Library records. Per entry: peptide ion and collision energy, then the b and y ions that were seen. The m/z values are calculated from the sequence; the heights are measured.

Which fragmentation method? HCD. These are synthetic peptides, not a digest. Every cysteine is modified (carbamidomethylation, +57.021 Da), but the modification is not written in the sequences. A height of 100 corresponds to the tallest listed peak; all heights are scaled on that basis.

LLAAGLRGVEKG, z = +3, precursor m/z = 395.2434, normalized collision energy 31
204.134 | 32% <y2>
227.175 | 27% <b2>
298.213 | 3% <b3>
333.177 | 4% <y3>
408.240 | 12% <y8^2>
443.759 | 32% <y9^2>
479.277 | 100% <y10^2>
489.267 | 2% <y5>
535.819 | 28% <y11^2>
645.368 | 3% <y6>
758.452 | 3% <y7>
815.473 | 19% <y8>
886.510 | 19% <y9>
957.548 | 6% <y10>

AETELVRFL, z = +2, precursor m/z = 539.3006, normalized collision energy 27
132.102 | 4% <y1>
201.087 | 52% <b2>
279.170 | 9% <y2>
302.135 | 13% <b3>
400.219 | 4% <b7^2>
431.177 | 7% <b4>
435.271 | 33% <y3>
439.261 | 19% <y7^2>
473.753 | 2% <b8^2>
534.340 | 53% <y4>
544.261 | 5% <b5>
643.330 | 1% <b6>
647.424 | 67% <y5>
776.466 | 41% <y6>
799.431 | 12% <b7>
877.514 | 100% <y7>
946.499 | 5% <b8>
1006.557 | 3% <y8>

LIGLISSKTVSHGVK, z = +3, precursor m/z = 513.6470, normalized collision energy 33
147.113 | 12% <y1>
227.175 | 15% <b2>
246.181 | 2% <y2>
284.197 | 18% <b3>
303.203 | 10% <y3>
440.262 | 6% <y4>
471.772 | 2% <y9^2>
515.288 | 16% <y10^2>
527.294 | 10% <y5>
571.830 | 21% <y11^2>
626.362 | 8% <y6>
628.372 | 4% <y12^2>
656.883 | 100% <y13^2>
713.425 | 20% <y14^2>
727.410 | 21% <y7>
855.505 | 8% <y8>
942.537 | 13% <y9>
1029.569 | 28% <y10>
1142.653 | 5% <y11>

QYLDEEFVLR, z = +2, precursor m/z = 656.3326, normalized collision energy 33
175.119 | 27% <y1>
288.203 | 20% <y2>
292.129 | 14% <b2>
387.271 | 16% <y3>
405.213 | 8% <b3>
534.340 | 40% <y4>
663.382 | 40% <y5>
792.425 | 59% <y6>
907.452 | 100% <y7>
1020.536 | 82% <y8>
1183.599 | 10% <y9>

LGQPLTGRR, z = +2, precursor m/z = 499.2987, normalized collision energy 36
171.113 | 14% <b2>
175.119 | 83% <y1>
245.148 | 2% <y4^2>
299.171 | 22% <b3>
350.217 | 100% <y6^2>
388.242 | 3% <y3>
396.224 | 2% <b4>
414.246 | 9% <y7^2>
442.757 | 26% <y8^2>
489.289 | 12% <y4>
509.308 | 2% <b5>
602.373 | 8% <y5>
699.426 | 58% <y6>
823.478 | 9% <b8>
884.506 | 2% <y8>

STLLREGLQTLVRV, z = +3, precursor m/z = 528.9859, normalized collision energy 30
118.086 | 3% <y1>
189.087 | 21% <b2>
274.187 | 5% <y2>
294.197 | 2% <y5^2>
302.171 | 2% <b3>
358.227 | 2% <y6^2>
373.256 | 18% <y3>
435.756 | 2% <b8^2>
486.340 | 17% <y4>
499.785 | 2% <b9^2>
550.309 | 2% <b10^2>
571.356 | 2% <b5>
585.851 | 17% <y10^2>
587.388 | 42% <y5>
642.393 | 54% <y11^2>
698.935 | 100% <y12^2>
715.446 | 16% <y6>
749.459 | 6% <y13^2>
757.420 | 10% <b7>
870.504 | 16% <b8>
885.552 | 1% <y8>
998.563 | 3% <b9>
1099.611 | 2% <b10>

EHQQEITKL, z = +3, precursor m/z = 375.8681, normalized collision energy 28
132.102 | 8% <y1>
181.126 | 2% <y3^2>
237.668 | 3% <y4^2>
260.197 | 51% <y2>
262.117 | 2% <b4^2>
267.109 | 35% <b2>
361.245 | 100% <y3>
395.167 | 28% <b3>
474.329 | 34% <y4>
523.226 | 25% <b4>
603.371 | 6% <y5>
652.269 | 17% <b5>

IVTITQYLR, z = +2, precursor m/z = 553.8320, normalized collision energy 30
175.119 | 3% <y1>
213.160 | 30% <b2>
288.203 | 2% <y2>
314.207 | 11% <b3>
340.690 | 2% <y5^2>
451.266 | 3% <y3>
579.325 | 9% <y4>
680.373 | 41% <y5>
793.457 | 17% <y6>
894.504 | 100% <y7>
993.573 | 8% <y8>

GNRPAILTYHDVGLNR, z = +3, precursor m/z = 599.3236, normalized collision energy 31
175.119 | 9% <y1>
328.173 | 9% <b3>
361.719 | 3% <b7^2>
402.246 | 3% <y3>
405.714 | 67% <y7^2>
412.243 | 9% <b8^2>
459.267 | 30% <y4>
487.246 | 15% <y8^2>
496.263 | 9% <b5>
537.770 | 9% <y9^2>
558.336 | 58% <y5>
562.304 | 12% <b10^2>
594.312 | 9% <y10^2>
609.347 | 27% <b6>
619.817 | 45% <b11^2>
669.352 | 6% <b12^2>
673.363 | 100% <y6>
686.373 | 6% <y12^2>
697.862 | 9% <b13^2>
722.431 | 21% <b7>
734.899 | 12% <y13^2>
810.422 | 52% <y7>
811.426 | 18% <b15^2>
823.478 | 36% <b8>
973.485 | 18% <y8>
986.542 | 55% <b9>
1074.533 | 12% <y9>

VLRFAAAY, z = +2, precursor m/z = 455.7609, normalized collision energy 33
182.081 | 100% <y1>
213.160 | 2% <b2>
253.118 | 23% <y2>
329.705 | 1% <b6^2>
369.261 | 11% <b3>
516.329 | 4% <b4>
587.366 | 20% <b5>
658.404 | 81% <b6>
698.362 | 13% <y6>
729.441 | 64% <b7>
811.446 | 8% <y7>

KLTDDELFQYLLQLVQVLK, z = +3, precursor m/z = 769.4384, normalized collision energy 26
147.113 | 43% <y1>
242.186 | 4% <b2>
260.197 | 33% <y2>
359.265 | 20% <y3>
414.271 | 4% <y7^2>
470.813 | 6% <y8^2>
481.745 | 7% <b8^2>
487.324 | 45% <y4>
527.355 | 5% <y9^2>
545.774 | 25% <b9^2>
586.392 | 75% <y5>
627.306 | 66% <b10^2>
683.848 | 31% <b11^2>
699.476 | 64% <y6>
702.330 | 7% <b6>
740.390 | 15% <b12^2>
804.419 | 16% <b13^2>
815.415 | 43% <b7>
827.535 | 94% <y7>
860.961 | 19% <b14^2>
940.619 | 100% <y8>
962.483 | 27% <b8>
1024.059 | 15% <b17^2>
1053.703 | 33% <y9>
1090.542 | 51% <b9>
1216.766 | 18% <y10>
1253.605 | 41% <b10>
1366.689 | 19% <b11>
1479.773 | 6% <b12>

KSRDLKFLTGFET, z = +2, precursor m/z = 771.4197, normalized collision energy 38
120.066 | 36% <y1>
364.724 | 23% <b6^2>
372.235 | 30% <b3>
438.259 | 65% <b7^2>
453.198 | 8% <y4>
487.262 | 72% <b4>
494.801 | 30% <b8^2>
528.292 | 5% <y9^2>
545.324 | 22% <b9^2>
573.835 | 34% <b10^2>
600.346 | 58% <b5>
647.369 | 23% <b11^2>
711.891 | 16% <b12^2>
728.441 | 100% <b6>
875.510 | 66% <b7>
988.594 | 38% <b8>
1089.641 | 8% <b9>
1146.663 | 22% <b10>

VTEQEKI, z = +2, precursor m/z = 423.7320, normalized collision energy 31
132.102 | 15% <y1>
201.123 | 50% <b2>
260.197 | 63% <y2>
389.239 | 28% <y3>
517.298 | 18% <y4>
646.341 | 38% <y5>
747.388 | 100% <y6>

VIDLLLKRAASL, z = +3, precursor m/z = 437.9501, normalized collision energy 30
132.102 | 5% <y1>
213.160 | 8% <b2>
219.134 | 7% <y2>
323.206 | 1% <y6^2>
328.187 | 3% <b3>
379.748 | 9% <y7^2>
436.290 | 25% <y8^2>
441.271 | 3% <b4>
492.832 | 30% <y9^2>
517.309 | 11% <y5>
550.345 | 100% <y10^2>
606.887 | 73% <y11^2>
645.404 | 29% <y6>
758.488 | 36% <y7>
871.572 | 18% <y8>
984.656 | 3% <y9>
1099.683 | 3% <y10>